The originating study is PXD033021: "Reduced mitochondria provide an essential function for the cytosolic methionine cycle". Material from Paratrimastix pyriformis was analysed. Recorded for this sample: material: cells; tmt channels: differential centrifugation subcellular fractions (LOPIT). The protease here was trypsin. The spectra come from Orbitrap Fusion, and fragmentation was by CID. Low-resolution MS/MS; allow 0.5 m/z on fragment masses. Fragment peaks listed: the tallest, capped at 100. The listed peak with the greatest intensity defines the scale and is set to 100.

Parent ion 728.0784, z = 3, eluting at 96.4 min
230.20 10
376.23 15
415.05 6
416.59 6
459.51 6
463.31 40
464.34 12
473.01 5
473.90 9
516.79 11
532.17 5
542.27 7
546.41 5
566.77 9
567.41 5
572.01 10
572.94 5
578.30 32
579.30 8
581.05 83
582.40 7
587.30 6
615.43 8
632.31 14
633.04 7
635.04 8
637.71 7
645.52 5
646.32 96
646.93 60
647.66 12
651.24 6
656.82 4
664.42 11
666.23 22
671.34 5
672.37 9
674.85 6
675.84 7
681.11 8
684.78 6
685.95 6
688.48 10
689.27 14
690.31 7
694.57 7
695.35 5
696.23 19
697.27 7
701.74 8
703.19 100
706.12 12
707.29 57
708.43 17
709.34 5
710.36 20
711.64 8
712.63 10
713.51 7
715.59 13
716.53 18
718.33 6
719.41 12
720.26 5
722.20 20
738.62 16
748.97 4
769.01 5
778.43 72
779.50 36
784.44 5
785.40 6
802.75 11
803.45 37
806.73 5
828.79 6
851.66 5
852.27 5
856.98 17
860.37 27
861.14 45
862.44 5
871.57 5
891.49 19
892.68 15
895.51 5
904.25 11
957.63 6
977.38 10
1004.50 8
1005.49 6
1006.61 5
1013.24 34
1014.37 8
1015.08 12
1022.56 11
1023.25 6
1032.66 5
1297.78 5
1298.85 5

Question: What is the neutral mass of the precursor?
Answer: Using (m/z − 1.00728) × 3, the mass is 2181.213 Da.

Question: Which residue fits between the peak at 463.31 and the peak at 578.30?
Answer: They sit 114.99 apart, and that matches aspartate (D) (residue mass 115.03).

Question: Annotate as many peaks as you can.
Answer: 376.23 = y1 | 463.31 = y2 | 578.30 = y3 | 707.29 = y4 | 778.43 = y5 | 891.49 = y6 | 1022.56 = y7 | 675.84 = y10++ | 1032.66 = b6 | 516.79 = b6++ | 581.05 = b7++ | 646.32 = b8++ | 703.19 = b9++ | 738.62 = b10++ | 803.45 = b11++ | 860.37 = b12++ | 904.25 = b13++ | 689.27 = y4-H2O | 566.77 = y8-H2O++ | 572.01 = b7-H2O++ | 722.20 = prec-H2O+++ | 464.34 = y2 13C | 579.30 = y3 13C | 708.43 = y4 13C | 779.50 = y5 13C

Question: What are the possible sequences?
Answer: (+229.16)-K(+229.16)MGGLSQMIAEDSK(+229.16)
Chance of being right: 0.99

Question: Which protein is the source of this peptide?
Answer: Uncharacterized protein (PAPYR_8117, A0ABQ8UGT9), residues 522 to 535.

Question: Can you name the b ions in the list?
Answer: b6, b7, b8, b9, b10, b11, b12 and b13.

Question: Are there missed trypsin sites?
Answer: The peptide has 1, after K1.